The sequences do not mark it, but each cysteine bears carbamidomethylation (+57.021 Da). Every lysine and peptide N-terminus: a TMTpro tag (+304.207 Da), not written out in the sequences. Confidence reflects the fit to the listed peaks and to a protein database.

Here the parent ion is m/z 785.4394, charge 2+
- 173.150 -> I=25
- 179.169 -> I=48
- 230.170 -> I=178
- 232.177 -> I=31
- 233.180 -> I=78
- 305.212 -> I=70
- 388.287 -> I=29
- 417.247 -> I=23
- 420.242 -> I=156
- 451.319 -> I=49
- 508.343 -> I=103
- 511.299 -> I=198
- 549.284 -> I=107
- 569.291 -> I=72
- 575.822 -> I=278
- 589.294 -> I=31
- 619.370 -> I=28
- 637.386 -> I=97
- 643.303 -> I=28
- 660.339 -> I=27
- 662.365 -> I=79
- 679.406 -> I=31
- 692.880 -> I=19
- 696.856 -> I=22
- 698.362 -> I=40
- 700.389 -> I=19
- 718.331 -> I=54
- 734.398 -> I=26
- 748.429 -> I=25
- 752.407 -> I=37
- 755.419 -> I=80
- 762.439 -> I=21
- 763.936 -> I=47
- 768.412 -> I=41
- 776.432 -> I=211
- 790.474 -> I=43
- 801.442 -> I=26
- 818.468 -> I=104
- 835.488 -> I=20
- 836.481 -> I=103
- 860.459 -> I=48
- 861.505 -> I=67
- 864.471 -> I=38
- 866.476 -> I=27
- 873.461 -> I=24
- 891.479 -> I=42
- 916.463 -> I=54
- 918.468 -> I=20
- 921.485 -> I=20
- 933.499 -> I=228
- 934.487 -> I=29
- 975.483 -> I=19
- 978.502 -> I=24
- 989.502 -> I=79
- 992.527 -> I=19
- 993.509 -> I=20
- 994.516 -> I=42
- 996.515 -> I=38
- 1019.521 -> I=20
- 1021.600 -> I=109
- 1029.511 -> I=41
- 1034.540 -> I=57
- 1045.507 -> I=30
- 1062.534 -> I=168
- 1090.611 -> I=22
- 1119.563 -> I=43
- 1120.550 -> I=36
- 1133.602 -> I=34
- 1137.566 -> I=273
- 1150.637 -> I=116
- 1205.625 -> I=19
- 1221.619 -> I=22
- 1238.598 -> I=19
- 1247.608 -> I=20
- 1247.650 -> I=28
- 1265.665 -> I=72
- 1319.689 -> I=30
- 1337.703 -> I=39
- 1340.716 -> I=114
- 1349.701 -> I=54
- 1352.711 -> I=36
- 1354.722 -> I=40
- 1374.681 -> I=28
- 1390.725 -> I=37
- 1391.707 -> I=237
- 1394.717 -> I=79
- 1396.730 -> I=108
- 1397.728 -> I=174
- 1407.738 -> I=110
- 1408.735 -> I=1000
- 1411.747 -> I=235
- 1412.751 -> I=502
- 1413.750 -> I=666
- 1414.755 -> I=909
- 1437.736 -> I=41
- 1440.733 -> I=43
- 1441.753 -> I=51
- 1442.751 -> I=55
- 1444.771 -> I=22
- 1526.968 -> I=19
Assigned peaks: 305.21 is intact tag, 420.24 is b1, 451.32 is y1, 508.34 is y2, 511.30 is y6++, 549.28 is b2, 575.82 is y7++, 619.37 is y3-H2O, 637.39 is y3, 662.37 is b3, 734.40 is y4-H2O, 752.41 is y4, 776.43 is precursor-H2O++, 790.47 is a4, 801.44 is b4-NH3, 818.47 is b4, 891.48 is y5-NH3, 916.46 is b5-NH3, 933.50 is b5, 1021.60 is y6, 1034.54 is a6, 1045.51 is b6-NH3, 1062.53 is b6, 1119.56 is b7, 1133.60 is y7-NH3, 1150.64 is y7
Sequence: DELRDEGK, 0.99
Calculated monoisotopic mass: 1568.8655 Da | Share of listed intensity explained: 27% | Backbone bonds with an ion: 7 of 7 | Protein match: Albumin (ALB, P02768) | Location: 207-214 | Neutral mass: 1568.864 Da | Order not fixed by the main ion series: none

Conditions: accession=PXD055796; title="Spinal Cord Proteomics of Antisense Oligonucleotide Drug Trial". This one is from Homo sapiens. Protease for the digest: trypsin. Instrument: Orbitrap Astral (fragmentation by HCD).